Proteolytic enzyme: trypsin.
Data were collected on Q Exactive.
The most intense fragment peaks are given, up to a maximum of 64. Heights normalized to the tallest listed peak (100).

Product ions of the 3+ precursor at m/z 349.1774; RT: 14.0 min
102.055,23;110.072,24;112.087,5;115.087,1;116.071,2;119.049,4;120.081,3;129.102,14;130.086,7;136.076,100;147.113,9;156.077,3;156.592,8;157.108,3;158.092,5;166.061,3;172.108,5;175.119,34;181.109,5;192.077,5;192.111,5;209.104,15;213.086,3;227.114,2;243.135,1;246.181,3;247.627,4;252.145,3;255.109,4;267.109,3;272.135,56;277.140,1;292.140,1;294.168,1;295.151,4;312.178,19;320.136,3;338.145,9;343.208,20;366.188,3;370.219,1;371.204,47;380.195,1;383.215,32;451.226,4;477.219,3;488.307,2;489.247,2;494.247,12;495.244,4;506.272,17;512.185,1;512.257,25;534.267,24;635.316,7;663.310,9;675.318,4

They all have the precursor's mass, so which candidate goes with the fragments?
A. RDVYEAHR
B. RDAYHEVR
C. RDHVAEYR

Answer: A
The b and y ion matches total 11 for A, 2 for B and 2 for C.

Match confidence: high, 99%
Identified fragments:
175.119 y1 +R
312.178 y2 +H
156.592 y2²⁺
383.215 y3 +A
192.111 y3²⁺
512.257 y4 +E
675.318 y5 +Y
272.135 b2 +RD
371.204 b3 +V
534.267 b4 +Y
663.310 b5 +E
157.108 y1-H2O
158.092 y1-NH3
294.168 y2-H2O
295.151 y2-NH3
366.188 y3-NH3
494.247 y4-H2O
247.627 y4-H2O²⁺
255.109 b2-NH3
343.208 a3
506.272 a4
635.316 a5
181.109 internal-AH-CO
209.104 internal-AH
320.136 internal-EAH-H2O
338.145 internal-EAH
102.055 imm. E
110.072 imm. H
112.087 imm. R-NH3
136.076 imm. Y